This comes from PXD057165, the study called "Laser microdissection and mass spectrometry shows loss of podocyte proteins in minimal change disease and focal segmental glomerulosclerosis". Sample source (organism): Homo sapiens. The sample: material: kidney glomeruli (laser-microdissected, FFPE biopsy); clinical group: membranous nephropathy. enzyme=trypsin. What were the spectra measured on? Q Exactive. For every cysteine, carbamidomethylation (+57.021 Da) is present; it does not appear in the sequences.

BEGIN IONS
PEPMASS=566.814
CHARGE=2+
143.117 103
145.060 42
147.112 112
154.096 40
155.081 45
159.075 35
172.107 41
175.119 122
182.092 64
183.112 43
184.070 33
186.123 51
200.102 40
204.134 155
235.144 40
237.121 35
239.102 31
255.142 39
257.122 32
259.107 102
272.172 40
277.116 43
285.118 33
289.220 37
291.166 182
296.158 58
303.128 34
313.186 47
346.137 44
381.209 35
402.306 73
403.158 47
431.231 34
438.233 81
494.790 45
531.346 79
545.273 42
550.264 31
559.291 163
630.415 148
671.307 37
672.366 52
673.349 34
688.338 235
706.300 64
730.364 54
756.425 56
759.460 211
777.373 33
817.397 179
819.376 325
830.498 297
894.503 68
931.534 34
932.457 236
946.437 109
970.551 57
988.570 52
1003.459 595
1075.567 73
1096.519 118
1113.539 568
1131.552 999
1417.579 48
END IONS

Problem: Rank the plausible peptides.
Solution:
1. GSGTAEVELK[Methyl]K (confidence 85%)
2. GSGTAEVELKK[Methyl] (confidence 5%)

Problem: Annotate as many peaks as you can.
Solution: b2 (145.060); y1 (147.112); b3-H2O (184.070); b4-H2O (285.118); y2 (289.220); b4 (303.128); y3 (402.306); y9^2+ (494.790); y4 (531.346); y5 (630.415); y6 (759.460); y7 (830.498); y8 (931.534); y9-H2O (970.551); y9 (988.570)

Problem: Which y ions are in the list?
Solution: y1, y2, y3, y4, y5, y6, y7, y8 and y9.

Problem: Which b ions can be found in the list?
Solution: b2 and b4.

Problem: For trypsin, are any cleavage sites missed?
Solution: There are none.